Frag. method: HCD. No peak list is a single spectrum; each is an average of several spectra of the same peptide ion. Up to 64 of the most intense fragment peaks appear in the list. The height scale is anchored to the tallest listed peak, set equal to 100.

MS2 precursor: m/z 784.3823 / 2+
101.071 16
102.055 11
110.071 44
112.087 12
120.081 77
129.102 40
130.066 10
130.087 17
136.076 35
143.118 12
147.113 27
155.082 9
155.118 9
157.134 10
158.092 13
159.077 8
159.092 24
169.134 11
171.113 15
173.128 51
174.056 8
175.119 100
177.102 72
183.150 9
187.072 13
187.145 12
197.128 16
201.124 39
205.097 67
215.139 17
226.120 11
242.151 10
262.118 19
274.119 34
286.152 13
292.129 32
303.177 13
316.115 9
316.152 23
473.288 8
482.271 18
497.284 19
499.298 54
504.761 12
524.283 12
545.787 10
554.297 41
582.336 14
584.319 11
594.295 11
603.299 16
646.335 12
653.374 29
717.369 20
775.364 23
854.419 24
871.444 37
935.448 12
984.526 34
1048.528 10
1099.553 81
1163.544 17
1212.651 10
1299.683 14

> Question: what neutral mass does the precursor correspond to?
From (m/z − 1.00728) × 2 we get 1566.750 Da.

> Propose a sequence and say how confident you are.
1. GFSIDLW(diox)AM(ox)PVQR	confident, 99%

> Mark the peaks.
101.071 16 imm(Q)
102.055 11 none
110.071 44 none
112.087 12 imm(R-NH3)
120.081 77 imm(F)
129.102 40 none
130.066 10 none
130.087 17 none
136.076 35 none
143.118 12 none
147.113 27 none
155.082 9 none
155.118 9 none
157.134 10 none
158.092 13 y1-NH3
159.077 8 none
159.092 24 imm(W)
169.134 11 int. PV-CO
171.113 15 none
173.128 51 int. SI-CO
174.056 8 none
175.119 100 y1
177.102 72 a2
183.150 9 none
187.072 13 none
187.145 12 none
197.128 16 int. PV
201.124 39 int. SI
205.097 67 b2
215.139 17 none
226.120 11 none
242.151 10 none
262.118 19 none
274.119 34 b3-H2O
286.152 13 y2-NH3
292.129 32 b3
303.177 13 y2
316.115 9 none
316.152 23 int. SID
473.288 8 none
482.271 18 y4-NH3
497.284 19 none
499.298 54 y4
504.761 12 none
524.283 12 none
545.787 10 none
554.297 41 none
582.336 14 y5-CH4SO
584.319 11 none
594.295 11 none
603.299 16 none
646.335 12 y5
653.374 29 y6-CH4SO
717.369 20 y6
775.364 23 none
854.419 24 none
871.444 37 y7-CH4SO
935.448 12 y7
984.526 34 y8-CH4SO
1048.528 10 y8
1099.553 81 y9-CH4SO
1163.544 17 y9
1212.651 10 y10-CH4SO
1299.683 14 y11-CH4SO

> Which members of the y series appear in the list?
y1, y2, y4, y5, y6, y7, y8 and y9.

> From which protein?
Dipeptide-binding protein (dppA, P23847), residues 371 to 383.

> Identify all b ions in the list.
b2 and b3.